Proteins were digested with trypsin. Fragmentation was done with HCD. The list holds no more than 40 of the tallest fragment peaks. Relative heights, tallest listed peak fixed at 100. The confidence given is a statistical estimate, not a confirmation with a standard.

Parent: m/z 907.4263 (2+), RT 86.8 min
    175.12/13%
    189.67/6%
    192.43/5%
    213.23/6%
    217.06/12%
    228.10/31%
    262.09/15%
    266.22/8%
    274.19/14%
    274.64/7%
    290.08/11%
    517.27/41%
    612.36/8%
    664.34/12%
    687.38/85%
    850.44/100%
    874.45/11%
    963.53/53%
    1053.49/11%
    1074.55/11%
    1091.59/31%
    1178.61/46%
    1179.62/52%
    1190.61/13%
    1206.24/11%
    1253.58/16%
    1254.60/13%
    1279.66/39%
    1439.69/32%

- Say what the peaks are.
  y(1) +R at 175.12 | y(2) +V at 274.19 | y(4) +NE at 517.27 | y(6) +GI at 687.38 | y(7) +Y at 850.44 | y(8) +L at 963.53 | y(9) +Q at 1091.59 | y(10) +S at 1178.61 | y(11) +T at 1279.66 | y(12) +C[Carbamidomethyl] at 1439.69 | y(9)-NH3 at 1074.55 | b(3)-H2O at 228.10 | int C[Carbamidomethyl]T at 262.09 | int EC[Carbamidomethyl] at 290.08 | y(10) 13C at 1179.62

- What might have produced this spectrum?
  SSAEC[Carbamidomethyl]TSQLYGINEVR (99%)

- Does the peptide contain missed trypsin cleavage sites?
  Missed sites: 0.

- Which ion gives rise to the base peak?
  The peak at m/z 850.44 is the ion y(7), which here means the last 7 residues (YGINEVR), charge 1+.

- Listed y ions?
  y1, y2, y4, y6, y7, y8, y9, y10, y11 and y12.